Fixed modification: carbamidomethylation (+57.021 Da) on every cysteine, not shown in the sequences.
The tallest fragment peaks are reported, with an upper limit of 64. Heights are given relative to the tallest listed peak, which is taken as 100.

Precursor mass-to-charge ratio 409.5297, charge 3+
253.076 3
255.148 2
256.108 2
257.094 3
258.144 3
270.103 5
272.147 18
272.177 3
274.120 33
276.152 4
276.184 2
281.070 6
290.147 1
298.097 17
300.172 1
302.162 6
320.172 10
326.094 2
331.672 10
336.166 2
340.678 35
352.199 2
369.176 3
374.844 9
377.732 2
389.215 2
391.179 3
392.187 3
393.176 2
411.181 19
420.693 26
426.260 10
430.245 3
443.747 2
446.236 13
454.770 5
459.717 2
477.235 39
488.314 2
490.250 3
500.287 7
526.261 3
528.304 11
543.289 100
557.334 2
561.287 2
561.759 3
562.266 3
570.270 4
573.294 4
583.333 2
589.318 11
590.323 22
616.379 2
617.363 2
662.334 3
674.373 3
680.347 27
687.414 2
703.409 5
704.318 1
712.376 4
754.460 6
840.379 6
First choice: SWLCHPGVDR
Posterior probability: 99%
Modifications: only the fixed ones; Chemical formula: C53H79N17O15S; Intensity explained: 68%; Bond coverage: 8 of 9; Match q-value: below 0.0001; Taxon: Myxococcus xanthus; Order not fixed by the main ion series: D9-R10
Marked peaks: y2 = 290.147, y3 = 389.215, y4 = 446.236, y5 = 543.289, y5^2 = 272.147, y6 = 680.347, y6^2 = 340.678, y7 = 840.379, y7^2 = 420.693, y8^2 = 477.235, y9^2 = 570.270, b2 = 274.120, b6^2 = 391.179, y5-NH3 = 526.261, y6-H2O = 662.334, y6-H2O^2 = 331.672, y9-NH3^2 = 561.759, b2-H2O = 256.108, int. CH-CO = 270.103, int. WL-CO = 272.177, int. CH = 298.097, int. WL = 300.172, int. PGVD = 369.176, int. LCH = 411.181

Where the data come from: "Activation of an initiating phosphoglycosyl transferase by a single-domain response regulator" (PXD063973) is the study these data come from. The sample originates from Myxococcus xanthus DK 1622. Digestion: trypsin. The mass spectrometer used was Orbitrap Exploris 480, with HCD as the fragmentation method.